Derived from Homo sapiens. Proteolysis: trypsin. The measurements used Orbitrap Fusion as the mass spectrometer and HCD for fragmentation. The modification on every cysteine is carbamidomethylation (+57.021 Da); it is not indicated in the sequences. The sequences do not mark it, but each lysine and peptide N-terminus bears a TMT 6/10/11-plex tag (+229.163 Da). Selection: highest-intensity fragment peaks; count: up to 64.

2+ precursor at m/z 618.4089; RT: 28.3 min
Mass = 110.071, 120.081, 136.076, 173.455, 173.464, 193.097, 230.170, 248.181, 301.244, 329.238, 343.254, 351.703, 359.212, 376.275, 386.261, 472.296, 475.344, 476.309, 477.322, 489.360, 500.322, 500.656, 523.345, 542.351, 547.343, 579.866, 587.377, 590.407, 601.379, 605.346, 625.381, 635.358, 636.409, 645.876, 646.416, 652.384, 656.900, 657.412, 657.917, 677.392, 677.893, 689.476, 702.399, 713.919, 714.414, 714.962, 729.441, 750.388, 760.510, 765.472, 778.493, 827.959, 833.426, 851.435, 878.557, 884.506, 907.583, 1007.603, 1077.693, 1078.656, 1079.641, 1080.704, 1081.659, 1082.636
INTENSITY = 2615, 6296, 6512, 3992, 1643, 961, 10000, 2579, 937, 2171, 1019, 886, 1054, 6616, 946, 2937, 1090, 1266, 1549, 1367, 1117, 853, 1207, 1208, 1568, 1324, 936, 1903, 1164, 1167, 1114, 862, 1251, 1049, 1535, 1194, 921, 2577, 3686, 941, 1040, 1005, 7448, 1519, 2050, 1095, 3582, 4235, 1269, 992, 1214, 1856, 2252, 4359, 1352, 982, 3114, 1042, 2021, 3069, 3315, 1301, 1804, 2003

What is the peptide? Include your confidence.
{"VFAVITK": 0.99}

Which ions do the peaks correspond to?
{"y1+": 376.275, "y2+": 477.322, "y3+": 590.407, "y4+": 689.476, "y5+": 760.510, "y6+": 907.583, "b1+": 329.238, "b2+": 476.309, "b3+": 547.343, "b4+": 646.416, "a1+": 301.244, "Imm-F": 120.081, "cleaved tag": 230.170}

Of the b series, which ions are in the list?
b1, b2, b3 and b4.

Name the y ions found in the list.
y1, y2, y3, y4, y5 and y6.